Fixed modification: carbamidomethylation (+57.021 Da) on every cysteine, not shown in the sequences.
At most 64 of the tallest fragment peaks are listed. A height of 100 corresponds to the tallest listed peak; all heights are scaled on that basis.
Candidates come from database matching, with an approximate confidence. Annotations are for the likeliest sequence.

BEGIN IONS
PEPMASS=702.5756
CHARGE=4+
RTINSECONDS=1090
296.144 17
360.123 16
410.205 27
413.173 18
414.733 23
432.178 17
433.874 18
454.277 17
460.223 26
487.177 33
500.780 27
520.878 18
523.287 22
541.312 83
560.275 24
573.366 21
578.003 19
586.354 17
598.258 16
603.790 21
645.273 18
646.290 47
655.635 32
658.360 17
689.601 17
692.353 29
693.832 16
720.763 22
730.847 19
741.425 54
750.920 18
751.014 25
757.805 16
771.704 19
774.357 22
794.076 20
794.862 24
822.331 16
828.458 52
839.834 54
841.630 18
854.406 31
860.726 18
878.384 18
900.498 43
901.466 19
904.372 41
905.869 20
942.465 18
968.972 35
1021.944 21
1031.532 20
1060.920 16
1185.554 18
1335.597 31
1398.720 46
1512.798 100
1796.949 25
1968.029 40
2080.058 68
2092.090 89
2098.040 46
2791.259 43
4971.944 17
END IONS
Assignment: no confident match
Observed mass: 2806.273 Da

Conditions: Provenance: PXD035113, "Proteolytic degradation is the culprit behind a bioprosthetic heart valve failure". The material is from Homo sapiens. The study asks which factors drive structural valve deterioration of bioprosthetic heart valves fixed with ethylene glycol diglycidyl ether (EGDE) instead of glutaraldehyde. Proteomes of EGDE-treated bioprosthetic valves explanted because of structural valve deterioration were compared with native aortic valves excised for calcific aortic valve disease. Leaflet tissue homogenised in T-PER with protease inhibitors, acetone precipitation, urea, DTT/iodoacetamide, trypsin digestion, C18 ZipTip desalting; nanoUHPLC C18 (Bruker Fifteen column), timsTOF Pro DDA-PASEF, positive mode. The digesting enzyme was trypsin.